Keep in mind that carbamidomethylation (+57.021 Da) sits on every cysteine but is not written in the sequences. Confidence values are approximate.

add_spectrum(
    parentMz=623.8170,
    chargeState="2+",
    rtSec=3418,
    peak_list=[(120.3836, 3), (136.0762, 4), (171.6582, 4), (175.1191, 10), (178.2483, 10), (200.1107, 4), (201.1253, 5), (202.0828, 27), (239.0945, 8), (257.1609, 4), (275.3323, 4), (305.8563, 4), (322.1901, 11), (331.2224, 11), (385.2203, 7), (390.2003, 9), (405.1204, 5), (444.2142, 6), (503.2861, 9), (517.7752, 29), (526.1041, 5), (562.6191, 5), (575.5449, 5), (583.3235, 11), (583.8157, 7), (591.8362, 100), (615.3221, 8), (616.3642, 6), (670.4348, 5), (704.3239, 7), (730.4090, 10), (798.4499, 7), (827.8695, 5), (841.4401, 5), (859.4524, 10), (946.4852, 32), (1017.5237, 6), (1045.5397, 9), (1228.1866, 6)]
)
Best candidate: SNVSENLINEK [high]
Modifications: none
Monoisotopic mass: 1245.6201 Da
Error: -0.5 ppm
Intensity explained: 27%
Bond coverage: 7 of 10
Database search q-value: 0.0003
Protein match: Transmembrane protein 135 homolog (tmem-135, Q95QD1)
Taxon: Caenorhabditis elegans
Residues the ladder does not order: S1-N2, N9-K11
Fragment annotation: 390.2003 -> y3, 503.2861 -> y4, 616.3642 -> y5, 730.4090 -> y6, 859.4524 -> y7, 946.4852 -> y8, 1045.5397 -> y9, 202.0828 -> b2, 841.4401 -> y7-H2O

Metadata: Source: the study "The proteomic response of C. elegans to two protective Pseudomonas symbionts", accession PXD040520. The sample was obtained from Caenorhabditis elegans. Sample conditions: material: whole body; genotype: wild type; treatment: Escherichia coli OP50 (control); time: 12 h post L4 (young adult); medium: peptone-free medium plates. Digestion: trypsin. Acquisition details: instrument Orbitrap Fusion Lumos, fragmentation HCD.